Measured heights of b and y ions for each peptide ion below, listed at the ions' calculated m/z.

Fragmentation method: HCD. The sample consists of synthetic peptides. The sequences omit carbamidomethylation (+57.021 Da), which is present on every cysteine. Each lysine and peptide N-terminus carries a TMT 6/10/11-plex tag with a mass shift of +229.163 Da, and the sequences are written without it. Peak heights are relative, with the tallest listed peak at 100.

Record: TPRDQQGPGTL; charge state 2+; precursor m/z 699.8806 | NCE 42
(331.218, 100) <b1> / (1068.543, 42) <y10> / (506.772, 40) <b7 2+> / (699.399, 37) <b4> / (387.224, 34) <y4> / (583.809, 33) <b9 2+> /
(233.150, 32) <y2> / (555.299, 21) <b8 2+> / (478.262, 20) <b6 2+> / (1012.537, 20) <b7> / (634.333, 19) <b10 2+> / (414.232, 18) <b5 2+> /
(444.245, 17) <y5> / (827.457, 16) <b5> / (132.102, 13) <y1> / (971.490, 5) <y9>

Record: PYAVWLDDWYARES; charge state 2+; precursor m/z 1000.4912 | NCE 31
(811.373, 100) <y6> / (660.392, 54) <b4> / (926.400, 49) <y7> / (1189.609, 47) <b8> / (561.323, 43) <b3> / (1074.582, 36) <b7> /
(490.286, 23) <b2> / (1340.591, 22) <y10> / (883.449, 21) <b12 2+> / (846.471, 19) <b5> / (947.970, 18) <b13 2+> / (959.555, 15) <b6> /
(1439.659, 11) <y11> / (1154.511, 10) <y9> / (1041.427, 8) <y8> / (391.194, 6) <y3> / (625.294, 4) <y5>

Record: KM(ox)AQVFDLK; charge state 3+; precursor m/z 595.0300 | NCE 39
(489.360, 100) <y2> / (751.455, 49) <y4> / (376.276, 47) <y1> / (604.387, 43) <y3> / (467.283, 39) <b4 2+> / (647.865, 18) <b7 2+> /
(850.524, 17) <y5> / (516.817, 15) <b5 2+> / (294.218, 14) <b1 2+> / (590.352, 14) <b6 2+> / (403.254, 10) <b3 2+> / (367.735, 8) <b2 2+> /
(587.428, 8) <b1> / (978.582, 7) <y6> / (1049.619, 5) <y7> / (704.407, 3) <b8 2+> / (933.559, 2) <b4> / (1407.807, 2) <b8> /
(1032.628, 1) <b5>

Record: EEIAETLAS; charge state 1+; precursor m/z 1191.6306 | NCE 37
(488.255, 100) <b2> / (801.419, 58) <b5> / (601.339, 52) <b3> / (672.377, 45) <b4> / (902.467, 32) <b6> / (359.213, 25) <b1> /
(1015.551, 7) <b7> / (1086.588, 4) <b8>

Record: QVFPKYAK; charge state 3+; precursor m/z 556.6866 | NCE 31
(532.847, 100) <y5 2+> / (655.915, 84) <y7 2+> / (606.381, 72) <y6 2+> / (358.229, 49) <b1> / (604.366, 44) <b3> / (457.297, 40) <b2> /
(529.842, 23) <b5 2+> / (611.373, 22) <b6 2+> / (376.276, 20) <y1> / (610.376, 19) <y3> / (447.313, 17) <y2> / (646.892, 14) <b7 2+> /
(1064.687, 14) <y5> / (120.081, 3) <imm F> / (484.321, 3) <y4 2+>

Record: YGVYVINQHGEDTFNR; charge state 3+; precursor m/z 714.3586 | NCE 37
(712.387, 100) <b4> / (811.455, 75) <b5> / (838.369, 70) <y7> / (549.323, 53) <b3> / (537.278, 42) <y4> / (975.428, 29) <y8> /
(924.539, 21) <b6> / (488.218, 20) <y8 2+> / (175.119, 18) <y1> / (1038.582, 16) <b7> / (652.305, 13) <y5> / (450.255, 12) <b2> /
(1217.529, 12) <y10> / (781.348, 10) <y6> / (1166.641, 8) <b8> / (393.234, 7) <b1> / (1103.486, 5) <y9> / (436.230, 4) <y3> /
(802.899, 4) <b12 2+> / (1330.613, 4) <y11> / (289.162, 3) <y2> / (609.268, 2) <y10 2+> / (745.385, 2) <b11 2+> / (680.864, 1) <b10 2+> /
(983.978, 1) <b15 2+>